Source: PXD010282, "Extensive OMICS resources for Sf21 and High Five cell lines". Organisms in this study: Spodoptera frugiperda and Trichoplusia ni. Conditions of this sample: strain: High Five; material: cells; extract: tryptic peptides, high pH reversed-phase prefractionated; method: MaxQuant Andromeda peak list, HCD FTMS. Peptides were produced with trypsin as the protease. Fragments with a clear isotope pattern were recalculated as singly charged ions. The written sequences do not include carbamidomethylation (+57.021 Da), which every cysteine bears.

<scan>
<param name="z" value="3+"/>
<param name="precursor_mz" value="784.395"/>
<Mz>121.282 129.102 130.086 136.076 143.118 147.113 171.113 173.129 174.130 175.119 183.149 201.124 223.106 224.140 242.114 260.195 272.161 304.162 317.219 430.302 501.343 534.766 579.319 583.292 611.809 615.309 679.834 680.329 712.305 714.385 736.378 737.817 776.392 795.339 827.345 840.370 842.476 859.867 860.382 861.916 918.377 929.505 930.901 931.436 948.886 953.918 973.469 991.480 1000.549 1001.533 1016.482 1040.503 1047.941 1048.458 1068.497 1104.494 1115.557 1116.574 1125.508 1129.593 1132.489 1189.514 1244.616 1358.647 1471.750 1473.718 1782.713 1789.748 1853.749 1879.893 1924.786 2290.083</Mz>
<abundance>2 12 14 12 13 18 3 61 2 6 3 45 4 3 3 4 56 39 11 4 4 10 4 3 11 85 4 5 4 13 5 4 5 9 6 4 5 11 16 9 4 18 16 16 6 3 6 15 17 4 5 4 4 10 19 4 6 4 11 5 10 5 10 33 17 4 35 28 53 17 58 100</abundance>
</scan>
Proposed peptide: SIAVTSASYLNEDASKVPVDER (confidence 99%)
PTMs: none | Intensity explained: 46% | Bonds covered: 14 of 21 | Organism: Trichoplusia ni | Order taken from the database: S1-I2, V4-T5, S6-Y9, P18-D20
Labelled peaks:
immonium Y	136.076
int. AV-CO	143.118
int. AV	171.113
a2	173.129
a2 isotope	174.130
y1	175.119
b2	201.124
b3	272.161
y2	304.162
y5	615.309
y12++	679.834
y12++ isotope	680.329
y6	714.385
y13++	736.378
y7	842.476
y8	929.505
y17-H2O++	931.436
y9	1000.549
y19++	1040.503
y10	1115.557
y11	1244.616
y12	1358.647
y13	1471.750
y17	1879.893